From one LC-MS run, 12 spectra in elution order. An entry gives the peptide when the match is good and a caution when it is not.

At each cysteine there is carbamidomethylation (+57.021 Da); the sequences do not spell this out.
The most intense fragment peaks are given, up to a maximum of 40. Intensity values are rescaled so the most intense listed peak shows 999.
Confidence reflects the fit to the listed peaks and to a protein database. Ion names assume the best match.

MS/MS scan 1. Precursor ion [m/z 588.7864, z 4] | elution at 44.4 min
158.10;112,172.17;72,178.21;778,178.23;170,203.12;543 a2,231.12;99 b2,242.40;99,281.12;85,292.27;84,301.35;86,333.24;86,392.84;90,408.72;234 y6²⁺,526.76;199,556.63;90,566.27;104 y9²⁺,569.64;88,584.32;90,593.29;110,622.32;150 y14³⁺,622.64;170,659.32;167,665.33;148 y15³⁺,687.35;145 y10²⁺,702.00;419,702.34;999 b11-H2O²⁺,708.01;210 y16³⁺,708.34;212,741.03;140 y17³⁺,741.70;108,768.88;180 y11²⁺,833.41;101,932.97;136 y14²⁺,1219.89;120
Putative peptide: MVQEAEKYK[+114.0429]AEDEVQRER (0.90)
Modifications: a diglycine remnant of ubiquitin on K9
Taxon: Homo sapiens
Order not shown by the fragments: A5-K7, A10-D12, E13-R18

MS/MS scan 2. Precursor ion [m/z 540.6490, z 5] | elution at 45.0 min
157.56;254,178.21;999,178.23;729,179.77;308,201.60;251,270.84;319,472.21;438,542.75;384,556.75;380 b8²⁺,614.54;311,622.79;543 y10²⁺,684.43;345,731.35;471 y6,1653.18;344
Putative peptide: LCHK[+114.0429]GECLVDEPCKQPCTTPR (0.60)

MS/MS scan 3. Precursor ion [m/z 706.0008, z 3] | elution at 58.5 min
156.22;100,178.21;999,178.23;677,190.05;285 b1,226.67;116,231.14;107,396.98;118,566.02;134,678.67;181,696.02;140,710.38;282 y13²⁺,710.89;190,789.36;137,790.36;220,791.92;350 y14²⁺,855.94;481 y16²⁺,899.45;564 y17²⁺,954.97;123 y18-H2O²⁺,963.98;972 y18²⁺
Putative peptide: [+42.0106]-M[+15.9949]ESGAYGAAK[+114.0429]AGGSFDLRR (0.90)
Modifications: acetylation on the N-terminus, oxidation on M1 and a diglycine remnant of ubiquitin on K10
Taxon: Homo sapiens
Order not shown by the fragments: G4-A5, G7-R19

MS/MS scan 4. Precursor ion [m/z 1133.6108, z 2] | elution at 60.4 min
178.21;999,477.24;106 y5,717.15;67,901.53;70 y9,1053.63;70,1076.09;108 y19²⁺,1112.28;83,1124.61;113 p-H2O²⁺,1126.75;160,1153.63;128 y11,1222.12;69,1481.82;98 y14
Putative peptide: DAK[+114.0429]LDKSQIHDIVLVGGSTR (0.50); or DAKLDK[+114.0429]SQIHDIVLVGGSTR (0.40)
These differ only in where the modification sits.
Taxon: Homo sapiens

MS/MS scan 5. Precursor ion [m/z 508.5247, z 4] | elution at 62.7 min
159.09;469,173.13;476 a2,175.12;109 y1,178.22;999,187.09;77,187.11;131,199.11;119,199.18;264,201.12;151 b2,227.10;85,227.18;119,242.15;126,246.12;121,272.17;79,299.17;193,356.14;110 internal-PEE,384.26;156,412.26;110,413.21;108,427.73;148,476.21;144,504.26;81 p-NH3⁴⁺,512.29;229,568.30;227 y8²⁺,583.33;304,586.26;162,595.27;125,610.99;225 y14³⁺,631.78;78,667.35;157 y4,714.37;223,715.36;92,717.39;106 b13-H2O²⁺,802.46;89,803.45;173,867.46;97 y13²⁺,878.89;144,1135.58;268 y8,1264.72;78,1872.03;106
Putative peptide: TVPEELVKPEELSK[+114.0429]YR (0.90)
Modifications: a diglycine remnant of ubiquitin on K14
Taxon: Homo sapiens
Order not shown by the fragments: T1-V2, E4-K8, P9-L12, S13-Y15

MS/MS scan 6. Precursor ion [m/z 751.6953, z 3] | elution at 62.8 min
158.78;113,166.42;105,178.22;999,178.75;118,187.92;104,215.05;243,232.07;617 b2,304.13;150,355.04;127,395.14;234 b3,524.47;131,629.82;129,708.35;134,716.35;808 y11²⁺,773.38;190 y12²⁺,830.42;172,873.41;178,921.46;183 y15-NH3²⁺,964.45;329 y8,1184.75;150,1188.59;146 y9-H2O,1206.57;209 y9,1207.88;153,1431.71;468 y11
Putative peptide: ACYLSINPQK[+114.0429]DETLETEK (0.85)
Modifications: a diglycine remnant of ubiquitin on K10
Taxon: Homo sapiens
Order not shown by the fragments: A1-C2, L4-I6, P8-Q9, D11-K18

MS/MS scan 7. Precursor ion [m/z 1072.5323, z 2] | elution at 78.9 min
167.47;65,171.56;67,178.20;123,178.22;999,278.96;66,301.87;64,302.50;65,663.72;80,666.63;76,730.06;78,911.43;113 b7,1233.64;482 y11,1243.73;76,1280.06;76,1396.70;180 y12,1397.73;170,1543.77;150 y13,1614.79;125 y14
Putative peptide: GETK[+114.0429]AFYPEEISSMVLTK (0.60)

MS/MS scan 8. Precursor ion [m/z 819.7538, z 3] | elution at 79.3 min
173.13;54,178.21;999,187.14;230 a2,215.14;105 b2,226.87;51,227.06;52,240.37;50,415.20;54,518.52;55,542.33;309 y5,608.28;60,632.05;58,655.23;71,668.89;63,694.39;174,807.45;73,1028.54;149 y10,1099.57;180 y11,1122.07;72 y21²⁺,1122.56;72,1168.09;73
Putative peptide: TISPMVMDAK[+114.0429]AVAGNISDPGLQK (0.60)

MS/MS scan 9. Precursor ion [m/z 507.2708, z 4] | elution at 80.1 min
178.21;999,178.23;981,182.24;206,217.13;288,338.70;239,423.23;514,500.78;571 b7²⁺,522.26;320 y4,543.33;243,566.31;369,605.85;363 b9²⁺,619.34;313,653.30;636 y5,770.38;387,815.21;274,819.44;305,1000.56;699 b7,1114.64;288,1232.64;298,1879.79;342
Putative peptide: K[+114.0429]LRPLYDIPYMFEAR (0.90)
Modifications: a diglycine remnant of ubiquitin on K1
Taxon: Homo sapiens
Order not shown by the fragments: K1-D7, I8-P9, F12-R15

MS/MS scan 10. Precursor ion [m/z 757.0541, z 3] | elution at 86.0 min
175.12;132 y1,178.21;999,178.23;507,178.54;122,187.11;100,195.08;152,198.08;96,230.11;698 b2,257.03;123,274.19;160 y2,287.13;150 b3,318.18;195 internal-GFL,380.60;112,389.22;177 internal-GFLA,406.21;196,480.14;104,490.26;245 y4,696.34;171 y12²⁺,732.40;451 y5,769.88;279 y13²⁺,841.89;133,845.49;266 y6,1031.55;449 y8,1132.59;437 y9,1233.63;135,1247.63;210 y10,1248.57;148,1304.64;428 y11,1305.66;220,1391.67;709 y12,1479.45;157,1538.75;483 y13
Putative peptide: TQGFLALFSGDTGEIK[+114.0429]SEVR (0.99)
Modifications: a diglycine remnant of ubiquitin on K16
Taxon: Homo sapiens
Order not shown by the fragments: T1-Q2, F4-L7, G13-E14, S17-E18

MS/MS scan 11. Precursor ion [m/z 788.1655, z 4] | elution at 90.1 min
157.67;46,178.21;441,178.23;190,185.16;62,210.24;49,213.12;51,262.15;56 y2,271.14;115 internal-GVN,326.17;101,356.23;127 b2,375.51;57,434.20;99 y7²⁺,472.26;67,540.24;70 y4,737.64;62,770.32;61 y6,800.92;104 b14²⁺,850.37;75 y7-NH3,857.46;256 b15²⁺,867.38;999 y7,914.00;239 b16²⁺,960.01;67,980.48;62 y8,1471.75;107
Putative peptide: LK[+114.0429]PGDLVGVNKDSYLILETLPTEYDSR (0.90)
Modifications: a diglycine remnant of ubiquitin on K2
Taxon: Homo sapiens
Order not shown by the fragments: L1-K2, P3-Y14, L17-T19, T22-E23, Y24-D25, S26-R27

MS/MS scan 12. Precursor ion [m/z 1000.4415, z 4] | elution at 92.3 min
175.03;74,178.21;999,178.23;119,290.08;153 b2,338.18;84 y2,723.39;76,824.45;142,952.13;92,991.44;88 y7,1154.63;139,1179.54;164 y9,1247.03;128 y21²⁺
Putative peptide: CEIDPMFQK[+114.0429]TAASFDECSTAGVFLSTLHCQDYR (0.60)

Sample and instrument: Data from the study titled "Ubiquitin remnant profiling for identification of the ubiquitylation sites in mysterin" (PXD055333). Taxon: Homo sapiens. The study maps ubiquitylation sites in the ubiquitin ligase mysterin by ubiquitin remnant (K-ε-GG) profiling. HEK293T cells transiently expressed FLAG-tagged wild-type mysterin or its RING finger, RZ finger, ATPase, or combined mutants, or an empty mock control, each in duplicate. Proteins were digested with trypsin. The measurements used Orbitrap Fusion Lumos as the mass spectrometer and HCD for fragmentation.